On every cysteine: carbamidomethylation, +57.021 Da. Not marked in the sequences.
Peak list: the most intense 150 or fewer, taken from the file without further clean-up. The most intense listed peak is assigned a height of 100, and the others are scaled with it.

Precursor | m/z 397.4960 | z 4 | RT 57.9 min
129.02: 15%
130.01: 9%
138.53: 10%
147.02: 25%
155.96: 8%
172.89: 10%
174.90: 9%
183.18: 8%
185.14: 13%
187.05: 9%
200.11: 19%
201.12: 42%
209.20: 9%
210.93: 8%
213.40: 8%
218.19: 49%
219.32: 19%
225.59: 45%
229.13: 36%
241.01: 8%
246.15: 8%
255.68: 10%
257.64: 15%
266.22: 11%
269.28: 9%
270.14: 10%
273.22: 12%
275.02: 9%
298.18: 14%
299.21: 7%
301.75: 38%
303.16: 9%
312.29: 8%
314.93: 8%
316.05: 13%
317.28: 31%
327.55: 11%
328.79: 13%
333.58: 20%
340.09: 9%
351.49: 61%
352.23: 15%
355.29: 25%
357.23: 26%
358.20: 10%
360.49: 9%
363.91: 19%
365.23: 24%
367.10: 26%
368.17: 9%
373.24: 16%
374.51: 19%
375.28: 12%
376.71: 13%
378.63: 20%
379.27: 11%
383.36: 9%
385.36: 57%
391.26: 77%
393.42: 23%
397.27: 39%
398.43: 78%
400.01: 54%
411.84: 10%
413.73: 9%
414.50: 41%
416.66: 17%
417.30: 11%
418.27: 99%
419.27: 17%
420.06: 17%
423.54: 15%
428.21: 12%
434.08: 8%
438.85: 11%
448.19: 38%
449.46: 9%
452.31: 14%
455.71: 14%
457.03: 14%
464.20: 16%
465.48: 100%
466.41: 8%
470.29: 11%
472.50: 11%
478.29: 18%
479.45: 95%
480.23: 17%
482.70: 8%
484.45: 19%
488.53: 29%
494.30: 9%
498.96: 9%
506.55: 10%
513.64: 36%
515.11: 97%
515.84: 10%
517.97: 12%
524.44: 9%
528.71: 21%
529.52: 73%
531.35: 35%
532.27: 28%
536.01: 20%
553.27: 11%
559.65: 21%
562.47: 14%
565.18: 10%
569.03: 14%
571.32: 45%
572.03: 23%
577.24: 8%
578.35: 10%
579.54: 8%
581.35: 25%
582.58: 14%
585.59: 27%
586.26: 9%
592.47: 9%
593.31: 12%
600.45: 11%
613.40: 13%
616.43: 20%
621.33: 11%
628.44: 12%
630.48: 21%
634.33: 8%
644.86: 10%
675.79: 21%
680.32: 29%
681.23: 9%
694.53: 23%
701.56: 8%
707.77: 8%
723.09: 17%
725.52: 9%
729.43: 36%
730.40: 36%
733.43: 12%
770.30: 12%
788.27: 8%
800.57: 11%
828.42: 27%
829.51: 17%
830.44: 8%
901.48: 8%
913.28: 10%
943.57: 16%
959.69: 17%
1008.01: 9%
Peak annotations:
218.19: y2
317.28: y3
418.27: y4
531.35: y5
630.48: y6
449.46: y9^2+
229.13: b2
593.31: b5
479.45: b9^2+
585.59: b11^2+
201.12: a2
419.27: y4 isotope
Matches:
* DIVHKPGPIVLTVAK	0.99
Molecular formula: C74H127N19O19 | Calculated monoisotopic mass: 1585.9556 Da | Matched intensity: 15% | Protein: Segment polarity protein dishevelled homolog DVL-2 (DVL2, O14641) | Protein's organism: Homo sapiens

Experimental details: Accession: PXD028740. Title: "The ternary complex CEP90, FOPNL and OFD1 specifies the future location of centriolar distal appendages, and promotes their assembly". Organism of origin: Homo sapiens. Conditions of this sample: strain: HEK293 Flp-In T-REx; material: centrosome-nucleus complexes; extract: streptavidin pull-down (BioID). Digested with trypsin. Fragment spectra were generated by CID and measured on Orbitrap Fusion. Expect fragment mass errors of up to 0.5 m/z.